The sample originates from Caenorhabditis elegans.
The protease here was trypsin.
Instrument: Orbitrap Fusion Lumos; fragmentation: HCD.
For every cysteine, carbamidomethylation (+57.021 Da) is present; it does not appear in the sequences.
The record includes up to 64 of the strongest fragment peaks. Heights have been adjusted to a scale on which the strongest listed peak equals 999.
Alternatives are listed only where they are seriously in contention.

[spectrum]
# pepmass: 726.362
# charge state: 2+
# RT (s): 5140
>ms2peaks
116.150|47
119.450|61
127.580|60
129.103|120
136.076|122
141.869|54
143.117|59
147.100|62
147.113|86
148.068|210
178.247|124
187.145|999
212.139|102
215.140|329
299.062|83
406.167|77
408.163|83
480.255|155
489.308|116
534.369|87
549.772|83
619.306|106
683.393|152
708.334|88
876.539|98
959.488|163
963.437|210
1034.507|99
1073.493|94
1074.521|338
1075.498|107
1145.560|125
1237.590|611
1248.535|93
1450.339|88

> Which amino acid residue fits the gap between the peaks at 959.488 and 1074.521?
A gap of 115.033 fits aspartate (D), residue mass 115.027.

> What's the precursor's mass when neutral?
The neutral mass is 1450.709 Da, from (m/z − 1.00728) × 2.

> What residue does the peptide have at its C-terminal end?
K, that is, lysine.

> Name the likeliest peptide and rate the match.
1. TIYDFEGHLTQK - high, 99%

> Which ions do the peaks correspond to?
y1-H2O (129.103) | Y immonium (136.076) | y1 (147.113) | a2 (187.145) | b2 (215.140) | y8²⁺ (480.255) | y4 (489.308) | y10²⁺ (619.306) | y6 (683.393) | y8 (959.488) | b8 (963.437) | y9 (1074.521) | y10 (1237.590)

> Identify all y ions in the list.
y1, y4, y6, y8, y9 and y10.

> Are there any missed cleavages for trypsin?
It has none.

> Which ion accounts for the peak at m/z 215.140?
m/z 215.140 is b2: the first 2 residues (TI), charge 1+.